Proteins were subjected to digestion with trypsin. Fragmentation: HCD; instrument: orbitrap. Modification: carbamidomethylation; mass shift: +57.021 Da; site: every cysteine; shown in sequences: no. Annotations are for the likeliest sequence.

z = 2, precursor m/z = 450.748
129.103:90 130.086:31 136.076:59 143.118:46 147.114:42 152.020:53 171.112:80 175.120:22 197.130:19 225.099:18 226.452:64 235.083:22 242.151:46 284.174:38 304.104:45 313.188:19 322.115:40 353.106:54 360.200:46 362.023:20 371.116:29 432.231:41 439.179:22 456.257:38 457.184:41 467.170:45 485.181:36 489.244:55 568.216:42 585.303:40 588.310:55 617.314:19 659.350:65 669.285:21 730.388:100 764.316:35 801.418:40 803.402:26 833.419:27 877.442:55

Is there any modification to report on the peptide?
No, nothing to report.

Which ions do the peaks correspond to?
  175.120 y1
  360.200 y4
  489.244 y5
  588.310 y6
  659.350 y7
  730.388 y8
  801.418 y9
  171.112 b2
  242.151 b3
  313.188 b4
  143.118 a2

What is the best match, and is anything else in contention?
VAAAVEGAGR
How sure: 0.99

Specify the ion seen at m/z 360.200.
m/z 360.200 is identified as y4, representing the last 4 residues (GAGR), charge 1+.

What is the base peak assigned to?
What appears at m/z 730.388 is y8, namely the last 8 residues (AAVEGAGR), charge 1+.